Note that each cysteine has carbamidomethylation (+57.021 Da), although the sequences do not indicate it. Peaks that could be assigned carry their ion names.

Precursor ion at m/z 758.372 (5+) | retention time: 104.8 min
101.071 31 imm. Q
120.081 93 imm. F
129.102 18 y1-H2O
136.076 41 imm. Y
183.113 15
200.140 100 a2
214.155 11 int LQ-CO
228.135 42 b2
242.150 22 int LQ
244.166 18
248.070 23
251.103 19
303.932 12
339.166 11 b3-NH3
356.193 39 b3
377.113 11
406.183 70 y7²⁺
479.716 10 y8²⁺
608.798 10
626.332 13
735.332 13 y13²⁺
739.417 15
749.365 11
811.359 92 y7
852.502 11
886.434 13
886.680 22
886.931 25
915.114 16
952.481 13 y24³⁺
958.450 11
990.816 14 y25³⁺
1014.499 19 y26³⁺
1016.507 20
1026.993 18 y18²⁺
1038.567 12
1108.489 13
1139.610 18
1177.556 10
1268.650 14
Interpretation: NLQLDYADLYLIHYPVQMKPGEDLFPEDEHGK
Match probability: 90%
PTMs: none | Elemental formula: C173H255N41O53S | Calculated monoisotopic mass: 3786.8240 Da | Intensity explained: 66% | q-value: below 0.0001 | Protein: Aldo-keto reductase family 1, member C19 (Akr1c19, G3X9Y6) | Position in protein: 105-136
Probably mixed in: SCETDALINFFAK (2+), giving b2 = 248.070, b3 = 377.113, y5 = 626.332, y6 = 739.417, y7 = 852.502, y9 = 1038.567, y10 = 1139.610, y11 = 1268.650

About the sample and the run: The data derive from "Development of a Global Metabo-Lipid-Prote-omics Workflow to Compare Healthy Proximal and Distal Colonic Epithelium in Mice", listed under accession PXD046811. The material is from Mus musculus. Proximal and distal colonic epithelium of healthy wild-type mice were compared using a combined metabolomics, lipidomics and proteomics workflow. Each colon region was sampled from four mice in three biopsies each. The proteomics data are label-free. Sample conditions: genotype: wild type; health: healthy. enzyme=trypsin. Instrument used: Q Exactive HF-X. Fragmentation used: HCD.